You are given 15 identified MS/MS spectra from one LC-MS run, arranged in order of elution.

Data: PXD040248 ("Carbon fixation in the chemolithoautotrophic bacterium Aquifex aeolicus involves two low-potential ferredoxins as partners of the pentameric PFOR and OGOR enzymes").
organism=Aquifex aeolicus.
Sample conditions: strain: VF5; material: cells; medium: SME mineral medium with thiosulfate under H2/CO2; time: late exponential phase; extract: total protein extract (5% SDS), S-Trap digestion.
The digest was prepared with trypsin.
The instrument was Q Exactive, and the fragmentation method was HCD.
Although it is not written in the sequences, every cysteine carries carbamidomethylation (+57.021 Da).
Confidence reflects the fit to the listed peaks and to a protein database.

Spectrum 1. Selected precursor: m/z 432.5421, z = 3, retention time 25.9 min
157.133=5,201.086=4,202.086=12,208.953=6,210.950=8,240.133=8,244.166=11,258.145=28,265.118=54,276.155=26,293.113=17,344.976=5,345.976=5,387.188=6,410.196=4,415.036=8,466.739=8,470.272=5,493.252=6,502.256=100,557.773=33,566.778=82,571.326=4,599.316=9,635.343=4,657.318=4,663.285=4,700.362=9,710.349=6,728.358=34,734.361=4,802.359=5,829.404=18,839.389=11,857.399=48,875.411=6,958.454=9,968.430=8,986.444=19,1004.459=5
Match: YEALREEEEK - very strong
Peak annotations:
276.155  y2 +EK
663.285  y5 +EEE
410.196  y6++ +R
466.739  y7++ +L
502.256  y8++ +A
566.778  y9++ +E
293.113  b2 +YE
258.145  y2-H2O
387.188  y3-H2O
802.359  y6-NH3
493.252  y8-H2O++
557.773  y9-H2O++
265.118  a2
201.086  EA internal
470.272  EALR internal

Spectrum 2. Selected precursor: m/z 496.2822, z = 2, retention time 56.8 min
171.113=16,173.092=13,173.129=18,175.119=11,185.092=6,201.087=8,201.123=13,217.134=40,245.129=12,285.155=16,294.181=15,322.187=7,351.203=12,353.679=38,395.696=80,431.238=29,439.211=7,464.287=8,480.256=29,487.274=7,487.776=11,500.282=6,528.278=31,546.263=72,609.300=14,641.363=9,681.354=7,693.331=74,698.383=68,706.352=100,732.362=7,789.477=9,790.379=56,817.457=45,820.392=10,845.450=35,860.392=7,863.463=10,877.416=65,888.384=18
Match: RLEELGFK - very strong
Peak annotations:
294.181  y2 +FK
351.203  y3 +G
464.287  y4 +L
528.278  b4
641.363  b5 +L
698.383  b6 +G
845.450  b7 +F
681.354  b6-NH3
500.282  a4
817.457  a7
487.274  prec-H2O++
Further peaks fit a co-eluting peptide: ISPFDANAR, 2+, precursor 495.75. Ions: y1 175.119, b2 201.123, y4 431.238, y5 546.263, y6 693.331, y7 790.379, y8 877.416

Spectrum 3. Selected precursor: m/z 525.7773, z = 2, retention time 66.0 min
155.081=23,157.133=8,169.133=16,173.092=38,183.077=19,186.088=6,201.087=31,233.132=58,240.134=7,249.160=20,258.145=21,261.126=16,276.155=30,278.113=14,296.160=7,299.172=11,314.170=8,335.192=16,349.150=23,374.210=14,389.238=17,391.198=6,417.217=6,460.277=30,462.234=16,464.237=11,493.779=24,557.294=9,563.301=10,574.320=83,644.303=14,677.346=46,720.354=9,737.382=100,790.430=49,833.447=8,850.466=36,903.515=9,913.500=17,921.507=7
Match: EALYNAIEK - very strong
Peak annotations:
276.155  y2 +EK
389.238  y3 +I
460.277  y4 +A
574.320  y5 +N
737.382  y6 +Y
850.466  y7 +L
921.507  y8 +A
201.087  b2 +EA
314.170  b3 +L
258.145  y2-H2O
557.294  y5-NH3
720.354  y6-NH3
833.447  y7-NH3
183.077  b2-H2O
296.160  b3-H2O
644.303  b6-H2O
173.092  a2
186.088  NA internal
278.113  YN internal
299.172  NAI internal
349.150  YNA internal
391.198  LYN internal
462.234  ALYN internal
Further peaks fit a co-eluting peptide: M[Oxidation]LINVESTK, 2+, precursor 525.78. Ions: b2 261.126, y3 335.192, b3 374.210, y4 464.237, y5 563.301, y6 677.346, y7 790.430, y8 903.515

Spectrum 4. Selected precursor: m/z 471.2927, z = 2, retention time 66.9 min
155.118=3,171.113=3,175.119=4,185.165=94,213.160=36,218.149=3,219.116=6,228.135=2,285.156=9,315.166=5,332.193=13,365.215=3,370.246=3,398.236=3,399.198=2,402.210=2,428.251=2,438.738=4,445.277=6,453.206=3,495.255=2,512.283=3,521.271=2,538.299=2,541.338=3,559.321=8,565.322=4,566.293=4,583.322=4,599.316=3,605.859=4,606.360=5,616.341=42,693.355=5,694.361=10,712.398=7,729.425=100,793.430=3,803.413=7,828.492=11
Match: LVLGNLNAK - very strong
Peak annotations:
218.149  y2 +AK
332.193  y3 +N
445.277  y4 +L
559.321  y5 +N
616.341  y6 +G
729.425  y7 +L
365.215  y7++
828.492  y8 +V
213.160  b2 +LV
315.166  y3-NH3
428.251  y4-NH3
599.316  y6-NH3
712.398  y7-NH3
185.165  a2
171.113  LG internal
228.135  NL internal
285.156  LGN internal
398.236  LGNL internal
399.198  GNLN internal

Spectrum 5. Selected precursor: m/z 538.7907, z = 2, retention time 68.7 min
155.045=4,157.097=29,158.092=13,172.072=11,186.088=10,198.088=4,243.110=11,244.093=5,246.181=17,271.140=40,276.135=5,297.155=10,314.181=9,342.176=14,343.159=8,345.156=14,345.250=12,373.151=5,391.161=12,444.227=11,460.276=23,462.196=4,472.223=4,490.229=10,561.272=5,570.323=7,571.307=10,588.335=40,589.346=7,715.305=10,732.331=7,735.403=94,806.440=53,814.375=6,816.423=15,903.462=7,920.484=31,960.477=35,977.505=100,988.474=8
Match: VGNAFQDVVK - very strong
Peak annotations:
246.181  y2 +VK
345.250  y3 +V
460.276  y4 +D
588.335  y5 +Q
735.403  y6 +F
806.440  y7 +A
920.484  y8 +N
977.505  y9 +G
157.097  b2 +VG
271.140  b3 +N
342.176  b4 +A
732.331  b7 +FQD
570.323  y5-H2O
571.307  y5-NH3
903.462  y8-NH3
960.477  y9-NH3
472.223  b5-NH3
715.305  b7-NH3
814.375  b8-NH3
314.181  a4
158.092  NA-CO internal
172.072  GN internal
186.088  NA internal
243.110  GNA internal
244.093  QD internal
276.135  FQ internal
343.159  QDV internal
391.161  FQD internal
462.196  AFQD internal
490.229  FQDV internal

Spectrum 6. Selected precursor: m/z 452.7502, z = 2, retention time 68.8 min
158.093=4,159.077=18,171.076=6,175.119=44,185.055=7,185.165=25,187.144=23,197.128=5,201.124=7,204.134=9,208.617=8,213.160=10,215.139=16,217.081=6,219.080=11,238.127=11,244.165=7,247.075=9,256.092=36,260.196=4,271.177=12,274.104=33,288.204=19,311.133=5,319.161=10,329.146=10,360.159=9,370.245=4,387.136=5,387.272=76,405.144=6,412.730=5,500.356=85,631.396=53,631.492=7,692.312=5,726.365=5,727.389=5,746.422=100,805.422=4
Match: GTDMIVIR - very strong
Peak annotations:
175.119  y1 +R
288.204  y2 +I
387.272  y3 +V
500.356  y4 +I
631.396  y5 +M
746.422  y6 +D
159.077  b2 +GT
274.104  b3 +D
405.144  b4 +M
158.093  y1-NH3
271.177  y2-NH3
370.245  y3-NH3
256.092  b3-H2O
387.136  b4-H2O
185.165  IV-CO internal
213.160  IV internal
217.081  TD internal
219.080  DM-CO internal
247.075  DM internal
360.159  DMI internal

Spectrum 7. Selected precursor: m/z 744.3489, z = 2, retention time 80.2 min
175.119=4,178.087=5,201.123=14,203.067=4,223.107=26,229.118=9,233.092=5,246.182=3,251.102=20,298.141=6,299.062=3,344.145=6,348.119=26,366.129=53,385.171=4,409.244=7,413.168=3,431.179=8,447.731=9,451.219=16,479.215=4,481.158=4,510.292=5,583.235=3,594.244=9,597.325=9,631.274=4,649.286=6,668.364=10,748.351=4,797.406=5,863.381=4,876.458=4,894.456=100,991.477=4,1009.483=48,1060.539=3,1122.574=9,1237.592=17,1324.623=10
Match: YSDIDPEASTYVK - very strong
Peak annotations:
246.182  y2 +VK
409.244  y3 +Y
510.292  y4 +T
597.325  y5 +S
668.364  y6 +A
797.406  y7 +E
894.456  y8 +P
447.731  y8++
1009.483  y9 +D
1122.574  y10 +I
1237.592  y11 +D
1324.623  y12 +S
251.102  b2 +YS
366.129  b3 +D
479.215  b4 +I
594.244  b5 +D
876.458  y8-H2O
991.477  y9-H2O
233.092  b2-H2O
348.119  b3-H2O
223.107  a2
451.219  a4
201.123  DI-CO internal
203.067  SD internal
229.118  DI internal
298.141  PEA internal
344.145  DID internal
385.171  PEAS internal
413.168  DPEA internal
431.179  SDID internal
649.286  PEASTY internal

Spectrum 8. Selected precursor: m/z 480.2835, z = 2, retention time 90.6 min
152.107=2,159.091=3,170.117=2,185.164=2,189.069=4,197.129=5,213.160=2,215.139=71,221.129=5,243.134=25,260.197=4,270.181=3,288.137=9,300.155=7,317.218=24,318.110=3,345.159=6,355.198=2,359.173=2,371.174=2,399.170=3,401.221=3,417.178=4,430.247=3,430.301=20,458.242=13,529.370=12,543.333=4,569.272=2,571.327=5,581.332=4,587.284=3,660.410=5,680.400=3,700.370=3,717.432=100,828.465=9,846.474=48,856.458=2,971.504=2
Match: LEGMVIGIK - very strong
Peak annotations:
260.197  y2 +IK
317.218  y3 +G
430.301  y4 +I
529.370  y5 +V
660.410  y6 +M
717.432  y7 +G
846.474  y8 +E
243.134  b2 +LE
300.155  b3 +G
700.370  b7
828.465  y8-H2O
215.139  a2
185.164  VI-CO internal
189.069  GM internal
213.160  VI internal
270.181  VIG internal
288.137  GMV internal
318.110  EGM internal
401.221  GMVI internal
417.178  EGMV internal

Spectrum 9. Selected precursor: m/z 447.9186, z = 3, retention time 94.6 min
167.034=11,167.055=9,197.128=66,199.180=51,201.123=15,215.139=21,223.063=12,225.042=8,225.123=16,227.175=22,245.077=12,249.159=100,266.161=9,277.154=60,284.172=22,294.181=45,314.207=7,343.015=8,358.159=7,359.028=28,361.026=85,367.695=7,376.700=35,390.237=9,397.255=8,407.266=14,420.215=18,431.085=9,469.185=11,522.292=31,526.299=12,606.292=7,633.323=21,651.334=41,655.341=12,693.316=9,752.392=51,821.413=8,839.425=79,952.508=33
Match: IYLISPEELHK - very strong
Peak annotations:
284.172  y2 +HK
397.255  y3 +L
526.299  y4 +E
655.341  y5 +E
752.392  y6 +P
376.700  y6++
839.425  y7 +S
420.215  y7++
952.508  y8 +I
277.154  b2 +IY
390.237  b3 +L
266.161  y2-H2O
367.695  y6-H2O++
821.413  y7-H2O
249.159  a2
199.180  LI-CO internal
201.123  IS internal
227.175  LI internal
314.207  LIS internal
606.292  PEELH internal

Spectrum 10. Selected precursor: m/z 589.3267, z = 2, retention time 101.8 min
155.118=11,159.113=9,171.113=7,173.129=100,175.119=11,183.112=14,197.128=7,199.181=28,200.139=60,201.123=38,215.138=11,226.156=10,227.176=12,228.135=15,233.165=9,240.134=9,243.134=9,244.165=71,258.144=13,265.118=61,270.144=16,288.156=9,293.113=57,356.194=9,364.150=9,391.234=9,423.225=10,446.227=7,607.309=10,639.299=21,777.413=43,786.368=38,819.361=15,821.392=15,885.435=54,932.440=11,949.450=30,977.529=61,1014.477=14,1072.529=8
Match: TVSIGISEFPK - very strong
Peak annotations:
244.165  y2 +PK
391.234  y3 +F
607.309  y5 +SE
777.413  y7 +GI
977.529  y9 +SI
201.123  b2 +TV
288.156  b3 +S
226.156  y2-H2O
183.112  b2-H2O
270.144  b3-H2O
173.129  a2
240.134  SIG-H2O internal
258.144  SIG internal
364.150  SEF internal
Further peaks fit a co-eluting peptide: YEVFTDFEK, 2+, precursor 589.27. Ions: b2 293.113, y3 423.225, y5 639.299, y6 786.368, y7 885.435, y8 1014.477

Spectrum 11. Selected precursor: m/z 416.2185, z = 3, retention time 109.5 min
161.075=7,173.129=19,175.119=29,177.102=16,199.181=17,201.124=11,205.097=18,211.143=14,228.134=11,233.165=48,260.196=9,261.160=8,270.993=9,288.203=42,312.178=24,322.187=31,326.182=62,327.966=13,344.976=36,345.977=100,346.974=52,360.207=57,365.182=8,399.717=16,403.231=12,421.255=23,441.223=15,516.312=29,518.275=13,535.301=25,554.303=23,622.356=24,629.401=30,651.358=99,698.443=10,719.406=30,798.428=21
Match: FIGMFPLEHR - very strong
Peak annotations:
175.119  y1 +R
312.178  y2 +H
441.223  y3 +E
554.303  y4 +L
651.358  y5 +P
326.182  y5++
798.428  y6 +F
399.717  y6++
261.160  b2 +FI
233.165  a2

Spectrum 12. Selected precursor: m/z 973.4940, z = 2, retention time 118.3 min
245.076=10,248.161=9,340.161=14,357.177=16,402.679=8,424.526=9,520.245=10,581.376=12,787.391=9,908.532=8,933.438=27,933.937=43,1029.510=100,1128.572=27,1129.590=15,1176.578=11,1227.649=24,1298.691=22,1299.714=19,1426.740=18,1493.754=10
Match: LENYQAVVPTTWNASPR - strong
Peak annotations:
1029.510  y9
1128.572  y10 +V
1227.649  y11 +V
1298.691  y12 +A
1426.740  y13 +Q
357.177  b3 +LEN
520.245  b4 +Y

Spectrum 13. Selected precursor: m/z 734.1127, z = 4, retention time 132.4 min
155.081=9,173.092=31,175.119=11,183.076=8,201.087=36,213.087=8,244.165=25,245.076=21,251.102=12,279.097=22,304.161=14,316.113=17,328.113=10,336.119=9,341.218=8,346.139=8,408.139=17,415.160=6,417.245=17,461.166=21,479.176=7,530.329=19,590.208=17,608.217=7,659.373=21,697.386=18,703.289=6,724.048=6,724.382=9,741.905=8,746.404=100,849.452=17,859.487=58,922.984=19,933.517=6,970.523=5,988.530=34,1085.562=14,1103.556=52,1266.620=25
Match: AEDYGIDPDIFSQVDVHVHVPEGAVPK - strong
Peak annotations:
244.165  y2 +PK
697.386  y7
933.517  y9 +HV
741.905  y14++
849.452  y16++ +SQ
922.984  y17++ +F
1085.562  y20++ +PDI
724.048  y20+++
201.087  b2 +AE
316.113  b3 +D
479.176  b4 +Y
970.523  y18-H2O++
183.076  b2-H2O
461.166  b4-H2O
173.092  a2
328.113  DPD internal
336.119  DYG internal
408.139  EDY internal
724.382  y20+++ isotope

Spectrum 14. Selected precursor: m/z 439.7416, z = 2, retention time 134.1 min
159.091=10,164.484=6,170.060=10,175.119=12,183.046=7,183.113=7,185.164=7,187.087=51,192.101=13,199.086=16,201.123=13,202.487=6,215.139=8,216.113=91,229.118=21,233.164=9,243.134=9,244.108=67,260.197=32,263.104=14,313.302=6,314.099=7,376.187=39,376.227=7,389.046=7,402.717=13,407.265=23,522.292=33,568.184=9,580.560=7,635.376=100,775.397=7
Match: GWLDFIK - very strong
Peak annotations:
260.197  y2 +IK
407.265  y3 +F
522.292  y4 +D
635.376  y5 +L
244.108  b2 +GW
402.717  y6-NH3++
216.113  a2
201.123  LD-CO internal
229.118  LD internal
263.104  DF internal
376.187  LDF internal
159.091  imm(W)

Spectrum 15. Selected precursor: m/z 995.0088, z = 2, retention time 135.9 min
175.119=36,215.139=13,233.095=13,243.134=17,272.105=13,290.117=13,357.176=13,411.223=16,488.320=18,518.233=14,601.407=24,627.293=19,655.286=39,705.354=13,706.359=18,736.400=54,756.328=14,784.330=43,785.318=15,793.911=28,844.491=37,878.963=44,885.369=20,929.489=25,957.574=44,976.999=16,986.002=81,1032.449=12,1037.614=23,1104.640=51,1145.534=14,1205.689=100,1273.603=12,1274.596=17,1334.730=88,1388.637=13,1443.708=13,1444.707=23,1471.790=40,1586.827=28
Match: MTGLDHETFLNELSLLR - very strong
Peak annotations:
175.119  y1 +R
488.320  y4 +SLL
601.407  y5 +L
844.491  y7 +NE
957.574  y8 +L
1104.640  y9 +F
1205.689  y10 +T
1334.730  y11 +E
1471.790  y12 +H
736.400  y12++
1586.827  y13 +D
793.911  y13++
878.963  y15++ +GL
929.489  y16++ +T
233.095  b2 +MT
290.117  b3 +G
518.233  b5 +LD
655.286  b6 +H
784.330  b7 +E
885.369  b8 +T
1032.449  b9 +F
1145.534  b10 +L
272.105  b3-H2O
627.293  a6
986.002  prec-H2O++
215.139  EL-CO internal
243.134  EL internal
357.176  LNE internal